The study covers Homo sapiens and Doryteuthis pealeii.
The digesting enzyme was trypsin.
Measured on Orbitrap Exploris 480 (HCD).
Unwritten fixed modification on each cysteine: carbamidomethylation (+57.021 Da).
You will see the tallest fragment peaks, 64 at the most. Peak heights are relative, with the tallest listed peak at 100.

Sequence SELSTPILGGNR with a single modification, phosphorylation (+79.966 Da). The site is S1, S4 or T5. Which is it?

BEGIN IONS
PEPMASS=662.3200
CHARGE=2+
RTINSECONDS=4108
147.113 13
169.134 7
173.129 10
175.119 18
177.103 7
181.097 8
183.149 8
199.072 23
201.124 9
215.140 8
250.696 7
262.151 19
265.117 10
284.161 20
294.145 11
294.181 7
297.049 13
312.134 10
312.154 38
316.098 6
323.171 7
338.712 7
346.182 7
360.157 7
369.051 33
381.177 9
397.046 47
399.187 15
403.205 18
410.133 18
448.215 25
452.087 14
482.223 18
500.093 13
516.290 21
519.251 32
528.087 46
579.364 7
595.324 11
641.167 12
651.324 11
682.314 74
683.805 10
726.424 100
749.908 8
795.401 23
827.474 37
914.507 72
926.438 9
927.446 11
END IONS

The site of modification is S1; the peptide is S[+79.9663]ELSTPILGGNR. The signal assigned to b2 at 297.049, b3 at 410.133 and y9 at 914.507 is compatible with S1 and not with S4. Placement on S1 fits b3 at 410.133, y8 at 827.474 and y9 at 914.507; placement on T5 does not.

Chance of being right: 99%
Peak labels: {"175.119": "y1", "199.072": "b2-H3PO4", "297.049": "b2", "312.154": "b3-H3PO4", "346.182": "y3", "399.187": "b4-H3PO4", "403.205": "y4", "410.133": "b3", "516.290": "y5", "726.424": "y7", "827.474": "y8", "914.507": "y9"}